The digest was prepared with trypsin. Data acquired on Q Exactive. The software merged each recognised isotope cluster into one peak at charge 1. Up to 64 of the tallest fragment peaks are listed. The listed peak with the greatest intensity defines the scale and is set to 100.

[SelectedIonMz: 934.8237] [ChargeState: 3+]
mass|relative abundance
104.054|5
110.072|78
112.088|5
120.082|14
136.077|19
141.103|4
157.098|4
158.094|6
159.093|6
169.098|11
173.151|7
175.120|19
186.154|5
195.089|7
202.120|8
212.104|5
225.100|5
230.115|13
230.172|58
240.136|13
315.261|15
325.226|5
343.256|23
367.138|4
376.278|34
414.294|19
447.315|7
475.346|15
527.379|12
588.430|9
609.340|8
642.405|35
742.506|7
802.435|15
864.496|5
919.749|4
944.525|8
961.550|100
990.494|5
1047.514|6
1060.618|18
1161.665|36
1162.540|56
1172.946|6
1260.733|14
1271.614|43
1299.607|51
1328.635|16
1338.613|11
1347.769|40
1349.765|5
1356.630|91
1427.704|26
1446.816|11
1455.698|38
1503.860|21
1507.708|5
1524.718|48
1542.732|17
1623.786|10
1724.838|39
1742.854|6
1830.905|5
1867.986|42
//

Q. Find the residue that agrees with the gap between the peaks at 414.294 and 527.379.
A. Observed 113.085, residue mass 113.084, matched to leucine or isoleucine (L/I).

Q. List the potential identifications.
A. [TMT6plex]-IAIDC[Carbamidomethyl]MGGDHGVSVTVPAAISFLSR
Confidence: 99%
Lower-ranked matches: -

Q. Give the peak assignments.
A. 175.12 is y1, 609.34 is y5, 864.50 is y8, 961.55 is y9, 1060.62 is y10, 1161.67 is y11, 1260.73 is y12, 1347.77 is y13, 1503.86 is y15, 343.26 is b1, 414.29 is b2, 527.38 is b3, 642.41 is b4, 802.44 is b5, 990.49 is b7, 1047.51 is b8, 1162.54 is b9, 1299.61 is b10, 1356.63 is b11, 1455.70 is b12, 1542.73 is b13, 1742.85 is b15, 158.09 is y1-NH3, 944.53 is y9-NH3, 1338.61 is b11-H2O, 1524.72 is b13-H2O, 1623.79 is b14-H2O, 1724.84 is b15-H2O, 315.26 is a1, 1271.61 is a10, 1328.64 is a11, 1427.70 is a12, 141.10 is internal-PA-CO, 157.10 is internal-GV, 169.10 is internal-PA, 195.09 is internal-HG, 240.14 is internal-PAA, 367.14 is internal-GGDH, 104.05 is imm. M, 110.07 is imm. H, 112.09 is imm. R-NH3, 120.08 is imm. F, 230.17 is whole tag